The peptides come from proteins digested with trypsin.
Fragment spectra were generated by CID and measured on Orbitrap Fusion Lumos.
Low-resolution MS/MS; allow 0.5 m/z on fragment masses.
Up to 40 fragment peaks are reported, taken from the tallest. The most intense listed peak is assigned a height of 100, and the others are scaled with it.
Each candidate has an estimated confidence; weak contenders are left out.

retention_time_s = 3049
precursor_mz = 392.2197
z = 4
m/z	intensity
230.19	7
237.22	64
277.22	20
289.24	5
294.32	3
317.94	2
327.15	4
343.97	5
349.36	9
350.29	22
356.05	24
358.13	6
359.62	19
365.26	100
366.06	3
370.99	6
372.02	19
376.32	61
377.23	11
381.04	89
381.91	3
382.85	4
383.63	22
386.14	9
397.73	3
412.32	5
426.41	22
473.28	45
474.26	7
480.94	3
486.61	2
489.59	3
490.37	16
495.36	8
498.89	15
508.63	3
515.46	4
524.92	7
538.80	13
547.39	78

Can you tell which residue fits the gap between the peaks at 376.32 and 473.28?
The gap is 96.96, which matches proline (P), residue mass 97.05.

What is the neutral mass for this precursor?
1564.850 Da, obtained as 4 × (m/z − 1.00728).

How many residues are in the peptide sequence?
Number of residues: 9.

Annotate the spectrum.
376.32 y1 +K[+229.1629], 473.28 y2 +P, 237.22 y2++, 495.36 y6++, 426.41 b5++, 547.39 b7++ +QN, 365.26 b7+++, 490.37 b2 or b6++, 474.26 y2 isotope

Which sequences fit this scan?
1. [+229.1629]-M[+15.9949]ISHHQNPK[+229.1629], secure, 99%